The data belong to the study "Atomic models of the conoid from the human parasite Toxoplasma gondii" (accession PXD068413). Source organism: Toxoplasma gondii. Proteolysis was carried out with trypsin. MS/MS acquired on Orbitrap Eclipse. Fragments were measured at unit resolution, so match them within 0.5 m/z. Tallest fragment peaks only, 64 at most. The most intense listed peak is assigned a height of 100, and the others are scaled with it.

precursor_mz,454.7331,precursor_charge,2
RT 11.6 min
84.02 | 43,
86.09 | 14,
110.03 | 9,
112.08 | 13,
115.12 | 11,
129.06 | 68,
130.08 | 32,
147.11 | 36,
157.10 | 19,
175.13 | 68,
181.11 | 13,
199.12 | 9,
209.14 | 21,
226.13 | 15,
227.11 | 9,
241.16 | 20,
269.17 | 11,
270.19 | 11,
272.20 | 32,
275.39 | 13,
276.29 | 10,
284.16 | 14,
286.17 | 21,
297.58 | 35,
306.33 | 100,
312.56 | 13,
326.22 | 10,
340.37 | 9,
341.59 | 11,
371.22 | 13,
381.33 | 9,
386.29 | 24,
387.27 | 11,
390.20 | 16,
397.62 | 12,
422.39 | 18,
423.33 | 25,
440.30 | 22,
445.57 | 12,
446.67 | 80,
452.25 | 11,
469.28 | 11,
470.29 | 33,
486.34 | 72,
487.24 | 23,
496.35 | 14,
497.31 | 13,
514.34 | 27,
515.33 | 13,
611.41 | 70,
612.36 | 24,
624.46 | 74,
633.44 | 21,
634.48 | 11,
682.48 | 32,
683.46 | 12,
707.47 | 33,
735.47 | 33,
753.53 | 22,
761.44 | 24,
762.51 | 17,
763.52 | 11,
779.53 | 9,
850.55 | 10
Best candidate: EPAPQNPR, probability 99%
Theoretical neutral mass: 907.4512 Da | Precursor mass error: +0.5 ppm | Explained intensity: 29% | Bond coverage: 7 of 7 | Protein: Uncharacterized protein (TGME49_294340, S8FFI1) | Position in protein: 197-204 | Organism: Toxoplasma gondii | Precursor neutral mass: 907.452 Da
Matched peaks: 175.13 is y1, 272.20 is y2, 386.29 is y3, 514.34 is y4, 611.41 is y5, 306.33 is y5^2+, 682.48 is y6, 779.53 is y7, 209.14 is b2-H2O, 199.12 is a2, 270.19 is a3, 515.33 is y4 isotope, 612.36 is y5 isotope, 683.46 is y6 isotope